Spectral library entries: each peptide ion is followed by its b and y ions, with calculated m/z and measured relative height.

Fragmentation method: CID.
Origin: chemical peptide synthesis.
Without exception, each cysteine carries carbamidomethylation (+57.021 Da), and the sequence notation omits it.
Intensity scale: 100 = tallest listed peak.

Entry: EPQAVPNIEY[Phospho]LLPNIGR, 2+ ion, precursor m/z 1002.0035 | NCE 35
(426.198 1.0) <b4>|(459.267 1.0) <y4>|(525.267 11.0) <b5>|(556.320 51.0) <y5>|
(669.404 10.0) <y6>|(739.874 12.0) <y12²⁺>|(782.488 4.0) <y7>|(789.408 4.0) <y13²⁺>|
(824.927 1.0) <y14²⁺>|(849.446 1.0) <b8>|(888.956 4.0) <y15²⁺>|(937.482 2.0) <y16²⁺>|
(978.489 2.0) <b9>|(1025.518 3.0) <y8>|(1154.561 4.0) <y9>|(1221.519 1.0) <b10>|
(1267.645 2.0) <y10>|(1334.603 2.0) <b11>|(1381.688 3.0) <y11>|(1447.687 12.0) <b12>|
(1478.740 100.0) <y12>|(1577.809 3.0) <y13>|(1648.846 1.0) <y14>|(1771.867 2.0) <b15>

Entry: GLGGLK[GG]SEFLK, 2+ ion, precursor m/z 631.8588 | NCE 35
(228.134 1.0) <b3>|(260.197 4.0) <y2>|(285.156 4.0) <b4>|(398.240 6.0) <b5>|
(407.265 10.0) <y3>|(433.243 6.0) <y6²⁺>|(489.785 14.0) <y7²⁺>|(518.295 21.0) <y8²⁺>|
(536.308 9.0) <y4>|(546.806 100.0) <y9²⁺>|(603.348 8.0) <y10²⁺>|(623.340 36.0) <y5>|
(640.378 9.0) <b6>|(727.410 4.0) <b7>|(856.452 6.0) <b8>|(865.478 37.0) <y6>|
(978.562 5.0) <y7>|(1003.521 6.0) <b9>|(1035.583 4.0) <y8>|(1092.605 11.0) <y9>|
(1116.605 15.0) <b10>

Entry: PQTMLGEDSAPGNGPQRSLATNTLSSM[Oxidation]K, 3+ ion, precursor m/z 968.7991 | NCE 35
(327.166 7.0) <b3>|(381.180 2.0) <y3>|(458.207 5.0) <b4>|(468.212 4.0) <y4>|
(571.291 7.0) <b5>|(581.296 2.0) <y5>|(628.312 1.0) <b6>|(662.848 2.0) <y12²⁺>|
(682.344 4.0) <y6>|(757.355 7.0) <b7>|(775.404 7.0) <y14²⁺>|(796.387 8.0) <y7>|
(803.914 15.0) <y15²⁺>|(860.936 9.0) <y16²⁺>|(868.905 8.0) <b17²⁺>|(872.382 19.0) <b8>|
(889.447 8.0) <y17²⁺>|(897.435 10.0) <y8>|(912.421 8.0) <b18²⁺>|(937.973 100.0) <y18²⁺>|
(959.414 13.0) <b9>|(973.492 1.0) <y19²⁺>|(1004.481 2.0) <b20²⁺>|(1017.008 51.0) <y20²⁺>|
(1030.451 11.0) <b10>|(1055.005 4.0) <b21²⁺>|(1074.521 33.0) <y21²⁺>|(1081.556 4.0) <y10>|
(1127.504 3.0) <b11>|(1139.042 18.0) <y22²⁺>|(1162.550 3.0) <b23²⁺>|(1167.553 89.0) <y23²⁺>|
(1168.588 52.0) <y11>|(1184.525 1.0) <b12>|(1219.092 4.0) <b24²⁺>|(1224.095 49.0) <y24²⁺>|
(1262.608 3.0) <b25²⁺>|(1289.615 11.0) <y25²⁺>|(1298.568 1.0) <b13>|(1306.125 2.0) <b26²⁺>|
(1324.689 2.0) <y12>|(1340.139 81.0) <y26²⁺>|(1379.642 3.0) <b27²⁺>|(1404.169 1.0) <y27²⁺>|
(1549.800 2.0) <y14>

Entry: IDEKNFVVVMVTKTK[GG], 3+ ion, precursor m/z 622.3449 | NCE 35
(229.118 2.0) <b2>|(243.632 1.0) <b4²⁺>|(261.156 12.0) <y1>|(345.711 5.0) <y5²⁺>|
(358.161 2.0) <b3>|(362.203 18.0) <y2>|(374.187 3.0) <b6²⁺>|(411.231 15.0) <y6²⁺>|
(423.721 7.0) <b7²⁺>|(460.765 18.0) <y7²⁺>|(473.256 36.0) <b8²⁺>|(486.256 2.0) <b4>|
(490.298 42.0) <y3>|(510.300 7.0) <y8²⁺>|(522.790 58.0) <b9²⁺>|(588.310 58.0) <b10²⁺>|
(591.346 100.0) <y4>|(600.299 5.0) <b5>|(633.368 1.0) <y10²⁺>|(637.844 17.0) <b11²⁺>|
(688.368 26.0) <b12²⁺>|(690.414 84.0) <y5>|(747.367 5.0) <b6>|(752.416 11.0) <b13²⁺>|
(754.437 2.0) <y12²⁺>|(802.939 22.0) <b14²⁺>|(818.958 5.0) <y13²⁺>|(821.455 51.0) <y6>|
(846.436 19.0) <b7>|(876.472 5.0) <y14²⁺>|(920.523 13.0) <y7>|(945.504 40.0) <b8>|
(1019.592 3.0) <y8>|(1044.572 25.0) <b9>|(1175.613 6.0) <b10>|(1274.681 1.0) <b11>|
(1375.729 1.0) <b12>

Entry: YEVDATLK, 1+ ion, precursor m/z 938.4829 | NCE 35
(293.113 16.0) <b2>|(361.245 37.0) <y3>|(392.182 19.0) <b3>|(432.282 64.0) <y4>|
(507.209 23.0) <b4>|(547.309 39.0) <y5>|(578.246 13.0) <b5>|(646.377 100.0) <y6>|
(679.293 28.0) <b6>|(775.420 7.0) <y7>|(792.377 30.0) <b7>

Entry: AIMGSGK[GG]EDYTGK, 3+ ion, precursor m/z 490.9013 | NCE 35
(185.128 5.0) <b2>|(506.241 1.0) <y8²⁺>|(578.267 14.0) <y10²⁺>|(643.788 100.0) <y11²⁺>

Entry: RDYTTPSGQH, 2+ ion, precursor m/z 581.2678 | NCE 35
(272.135 4.0) <b2>|(341.157 7.0) <y3>|(428.189 4.0) <y4>|(435.199 3.0) <b3>|
(439.704 4.0) <b8²⁺>|(503.217 6.0) <y9²⁺>|(503.733 5.0) <b9²⁺>|(525.242 42.0) <y5>|
(536.246 10.0) <b4>|(626.289 6.0) <y6>|(637.294 49.0) <b5>|(727.337 3.0) <y7>|
(821.379 12.0) <b7>|(878.400 15.0) <b8>|(890.400 5.0) <y8>|(1005.427 5.0) <y9>|
(1006.459 100.0) <b9>

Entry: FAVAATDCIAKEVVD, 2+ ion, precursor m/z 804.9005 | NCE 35
(574.792 3.0) <b11²⁺>|(589.319 4.0) <y5>|(639.313 75.0) <b12²⁺>|(660.356 1.0) <y6>|
(676.330 1.0) <b7>|(688.848 100.0) <b13²⁺>|(731.366 2.0) <y14²⁺>|(738.382 44.0) <b14²⁺>|
(773.440 4.0) <y7>|(949.445 2.0) <b9>|(1020.482 5.0) <b10>|(1148.577 3.0) <b11>|
(1149.546 2.0) <y10>|(1277.620 10.0) <b12>|(1376.688 12.0) <b13>

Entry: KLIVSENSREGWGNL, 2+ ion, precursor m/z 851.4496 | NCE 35
(355.270 8.0) <b3>|(436.248 6.0) <b8²⁺>|(454.339 18.0) <b4>|(489.246 2.0) <y4>|
(541.371 5.0) <b5>|(546.267 2.0) <y5>|(578.820 2.0) <b10²⁺>|(607.330 5.0) <b11²⁺>|
(624.784 1.0) <y11²⁺>|(670.413 11.0) <b6>|(674.318 3.0) <y12²⁺>|(675.310 5.0) <y6>|
(700.370 18.0) <b12²⁺>|(728.881 16.0) <b13²⁺>|(730.860 3.0) <y13²⁺>|(784.456 9.0) <b7>|
(785.902 100.0) <b14²⁺>|(787.402 25.0) <y14²⁺>|(831.411 11.0) <y7>|(871.488 3.0) <b8>|
(918.443 16.0) <y8>|(1027.589 16.0) <b9>|(1032.486 32.0) <y9>|(1156.632 15.0) <b10>|
(1161.528 20.0) <y10>|(1213.654 10.0) <b11>|(1248.560 81.0) <y11>|(1347.629 44.0) <y12>|
(1399.733 4.0) <b12>|(1456.754 2.0) <b13>|(1460.713 25.0) <y13>|(1573.797 10.0) <y14>

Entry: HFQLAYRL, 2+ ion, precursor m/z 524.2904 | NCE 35
(285.135 66.0) <b2>|(288.203 3.0) <y2>|(413.193 6.0) <b3>|(451.266 9.0) <y3>|
(455.761 4.0) <y7²⁺>|(458.743 24.0) <b7²⁺>|(597.314 5.0) <b5>|(635.388 30.0) <y5>|
(760.378 4.0) <b6>|(763.446 100.0) <y6>|(910.515 38.0) <y7>